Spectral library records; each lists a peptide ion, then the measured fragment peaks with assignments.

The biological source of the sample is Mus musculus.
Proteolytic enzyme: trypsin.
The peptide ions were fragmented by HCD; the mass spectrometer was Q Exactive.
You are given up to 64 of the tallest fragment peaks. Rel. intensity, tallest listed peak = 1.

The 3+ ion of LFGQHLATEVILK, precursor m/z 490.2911
120.081 : 1.000 (Imm-F)
233.166 : 0.380 (a2)
110.072 : 0.344 (Imm-H)
694.372 : 0.327
129.103 : 0.301 (y1-H2O)
678.387 : 0.278 (y12 2+)
130.086 : 0.224 (y1-NH3)
147.114 : 0.217 (y1)
260.198 : 0.210 (y2)
175.119 : 0.193
604.859 : 0.183 (y11 2+)
886.555 : 0.114 (y8)
773.480 : 0.109 (y7)
983.495 : 0.090
323.147 : 0.082 (internal GQH)
616.380 : 0.079
359.243 : 0.075
884.413 : 0.072
199.181 : 0.071
401.205 : 0.069 (internal ATEV)
261.160 : 0.069 (b2)
136.076 : 0.069
173.129 : 0.068
373.280 : 0.066 (y3)
322.187 : 0.065 (internal HLA)
1431.249 : 0.059
512.313 : 0.059 (y9 2+)
701.597 : 0.058
764.440 : 0.057
251.151 : 0.057 (internal HL)
559.918 : 0.055
654.333 : 0.055
111.493 : 0.055
102.055 : 0.054 (Imm-E)
199.628 : 0.052
637.350 : 0.051
288.204 : 0.051
781.858 : 0.050
107.196 : 0.049
118.587 : 0.048
129.067 : 0.047
231.979 : 0.047
472.324 : 0.045
Match confidence: very high

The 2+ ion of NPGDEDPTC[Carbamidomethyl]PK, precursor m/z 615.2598
602.294 : 1.000 (y5)
92.329 : 0.622
244.166 : 0.521 (y2)
717.324 : 0.353 (y6)
558.239 : 0.344 (y10 2+)
1018.413 : 0.196 (y9)
514.180 : 0.168 (internal PGDED)
129.103 : 0.168 (y1-H2O)
404.196 : 0.166 (y3)
961.401 : 0.163 (y8)
92.335 : 0.161
598.739 : 0.135
598.227 : 0.124
597.745 : 0.123
1067.970 : 0.121
1254.798 : 0.120
252.098 : 0.117 (b3-NH3)
849.417 : 0.117
856.780 : 0.116
1035.358 : 0.110
757.122 : 0.110
201.972 : 0.109
537.771 : 0.104
156.129 : 0.098
259.905 : 0.094
448.435 : 0.085
147.114 : 0.083 (y1)
144.240 : 0.082
218.149 : 0.081
90.646 : 0.078
111.106 : 0.076
Match confidence: very high

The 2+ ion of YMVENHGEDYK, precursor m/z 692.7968
267.117 : 1.000 (a2)
310.176 : 0.806 (y2)
219.112 : 0.740
136.076 : 0.688 (Imm-Y)
295.110 : 0.555 (b2)
516.802 : 0.500
1090.472 : 0.474 (y9)
129.103 : 0.429 (y1-H2O)
147.113 : 0.420 (y1)
611.265 : 0.331 (y5)
1075.408 : 0.299 (b9)
862.375 : 0.255 (y7)
546.247 : 0.159 (y9 2+ 13C)
545.743 : 0.150 (y9 2+)
1076.398 : 0.143
991.400 : 0.139 (y8)
187.108 : 0.138
781.304 : 0.134
748.325 : 0.126 (y6)
130.087 : 0.121 (y1-NH3)
676.317 : 0.115
684.285 : 0.106 (precursor-NH3 2+)
159.113 : 0.094
260.414 : 0.094
439.158 : 0.090 (internal HGED)
375.208 : 0.086
96.638 : 0.071
631.175 : 0.071
101.071 : 0.069
99.884 : 0.059
Match confidence: very high